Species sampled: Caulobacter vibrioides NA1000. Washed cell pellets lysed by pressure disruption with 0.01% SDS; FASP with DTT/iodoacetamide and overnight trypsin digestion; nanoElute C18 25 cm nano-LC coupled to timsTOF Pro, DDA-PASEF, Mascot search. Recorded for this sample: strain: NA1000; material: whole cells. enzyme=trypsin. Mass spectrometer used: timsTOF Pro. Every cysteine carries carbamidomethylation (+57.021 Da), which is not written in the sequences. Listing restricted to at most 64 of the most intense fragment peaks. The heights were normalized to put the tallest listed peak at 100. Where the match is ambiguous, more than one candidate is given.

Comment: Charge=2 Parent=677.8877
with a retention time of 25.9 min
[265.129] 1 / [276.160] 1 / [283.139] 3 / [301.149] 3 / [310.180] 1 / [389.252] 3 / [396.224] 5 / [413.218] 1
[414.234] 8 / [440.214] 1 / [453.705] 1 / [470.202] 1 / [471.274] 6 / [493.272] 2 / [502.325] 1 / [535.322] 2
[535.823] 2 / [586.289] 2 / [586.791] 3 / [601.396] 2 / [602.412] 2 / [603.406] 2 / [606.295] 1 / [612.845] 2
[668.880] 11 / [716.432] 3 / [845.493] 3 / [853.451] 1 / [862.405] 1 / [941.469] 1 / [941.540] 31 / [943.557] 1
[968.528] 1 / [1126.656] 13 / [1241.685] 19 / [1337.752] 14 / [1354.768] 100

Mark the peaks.
1354.768,precursor
941.540,y8
1241.685,y11
1126.656,y10
668.880,precursor-H2O++
414.234,b4
471.274,y8++
396.224,b4-H2O
716.432,y6
301.149,internal N[Deamidated]GK
389.252,y3
601.396,y5
535.823,y9++ isotope
535.322,y9++
493.272,b5-H2O
440.214,internal PQDV

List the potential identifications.
#1 IN[Deamidated]GKPQDVIITR | near certain, 99%

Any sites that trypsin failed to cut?
Zero.

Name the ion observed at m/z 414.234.
Peak m/z 414.234 -> b4: the first 4 residues (INGK), charge 1+.